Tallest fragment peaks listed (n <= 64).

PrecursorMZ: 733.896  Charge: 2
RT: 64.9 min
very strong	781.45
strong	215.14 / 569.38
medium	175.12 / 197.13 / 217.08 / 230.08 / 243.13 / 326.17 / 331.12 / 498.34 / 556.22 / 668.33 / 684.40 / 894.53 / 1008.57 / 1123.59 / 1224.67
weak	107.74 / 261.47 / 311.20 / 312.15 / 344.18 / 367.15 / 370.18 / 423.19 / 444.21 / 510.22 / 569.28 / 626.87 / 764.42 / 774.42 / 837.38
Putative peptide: EITDNLPDAPLIR - 0.99
Explained intensity: 88%
Bonds covered: 9 of 12
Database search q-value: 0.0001
Taxon: Aspergillus brasiliensis
Neutral mass: 1465.777 Da
Order not fixed by the main ion series: E1-I2, P10-I12
Fragment ions: y1+ +R 175.12, y4+ +PLI 498.34, y5+ +A 569.38, y6+ +D 684.40, y7+ +P 781.45, y8+ +L 894.53, y9+ +N 1008.57, y10+ +D 1123.59, y11+ +T 1224.67, b2+ +EI 243.13, b3+ +T 344.18, y7-NH3+ 764.42, b3-H2O+ 326.17, b5-NH3+ 556.22, b6-H2O+ 668.33, a2+ 215.14, internal TD 217.08, internal DN 230.08, internal TDN 331.12, internal ITDN 444.21

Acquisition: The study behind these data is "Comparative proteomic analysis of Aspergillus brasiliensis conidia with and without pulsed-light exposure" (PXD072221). The sample was prepared from Aspergillus brasiliensis CBS 101740. Shotgun proteomics compared Aspergillus brasiliensis conidia exposed to a high-fluence pulsed-light treatment (xenon lamp) with untreated conidia, to assess molecular alterations such as oxidative damage. Four biological replicates per condition, label-free. Proteins were cut into peptides with trypsin. Data acquired on Q Exactive HF.